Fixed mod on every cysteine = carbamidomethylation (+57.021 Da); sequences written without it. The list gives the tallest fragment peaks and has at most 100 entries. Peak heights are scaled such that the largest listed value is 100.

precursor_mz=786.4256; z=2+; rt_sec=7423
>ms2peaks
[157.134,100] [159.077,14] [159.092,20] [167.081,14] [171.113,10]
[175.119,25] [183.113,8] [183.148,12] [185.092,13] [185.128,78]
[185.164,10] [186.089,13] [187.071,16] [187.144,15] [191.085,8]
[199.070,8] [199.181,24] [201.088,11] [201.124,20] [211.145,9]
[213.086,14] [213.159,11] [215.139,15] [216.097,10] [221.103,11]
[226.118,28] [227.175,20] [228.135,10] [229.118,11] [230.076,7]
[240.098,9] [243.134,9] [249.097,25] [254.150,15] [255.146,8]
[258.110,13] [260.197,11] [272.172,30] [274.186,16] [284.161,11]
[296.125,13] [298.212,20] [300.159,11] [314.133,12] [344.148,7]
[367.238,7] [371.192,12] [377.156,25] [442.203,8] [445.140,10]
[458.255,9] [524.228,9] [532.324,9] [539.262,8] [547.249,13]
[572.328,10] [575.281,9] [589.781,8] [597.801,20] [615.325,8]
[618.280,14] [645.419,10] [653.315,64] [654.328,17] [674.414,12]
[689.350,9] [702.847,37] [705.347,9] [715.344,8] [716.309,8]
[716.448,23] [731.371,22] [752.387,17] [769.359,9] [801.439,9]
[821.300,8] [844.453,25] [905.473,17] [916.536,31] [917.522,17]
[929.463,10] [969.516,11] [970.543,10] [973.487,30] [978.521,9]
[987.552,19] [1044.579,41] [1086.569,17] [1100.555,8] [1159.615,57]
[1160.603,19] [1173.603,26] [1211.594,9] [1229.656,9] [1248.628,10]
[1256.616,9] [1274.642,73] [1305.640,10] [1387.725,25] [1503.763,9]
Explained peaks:
a2: 157.13
b2: 185.13
y12: 1274.64
y11: 1159.62
y10: 1044.58
y8: 916.54
y2: 272.17
y1: 175.12
y13: 1387.73
y6: 716.45
b3: 298.21
y9: 987.55
internal GAE: 258.11
y5: 645.42
y9-NH3: 970.54
y4: 532.32
internal GAE-H2O: 240.10
y12-H2O: 1256.62
y2-NH3: 255.15
internal LDN(+0.98): 344.15
Sequence: AILDN(+0.98)GAEAALFLPR (secure)
Modifications: deamidation on N5 | Formula: C71H114N18O22 | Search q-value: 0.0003 | Source protein: Urease accessory protein UreE (ureE, Q1LPS8) | Protein positions: 39-53 | Protein's organism: Cupriavidus metallidurans | Residues whose order the peaks leave open: A1-I2, E8-A9, F12-L13

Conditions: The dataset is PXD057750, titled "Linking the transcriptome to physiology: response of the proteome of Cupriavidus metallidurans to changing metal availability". Species sampled: Cupriavidus metallidurans CH34. Conditions of this sample: medium: Tris-buffered mineral salt medium with sodium gluconate. Digestion protease: trypsin. MS instrument: Orbitrap Exploris 480 | fragmentation: HCD.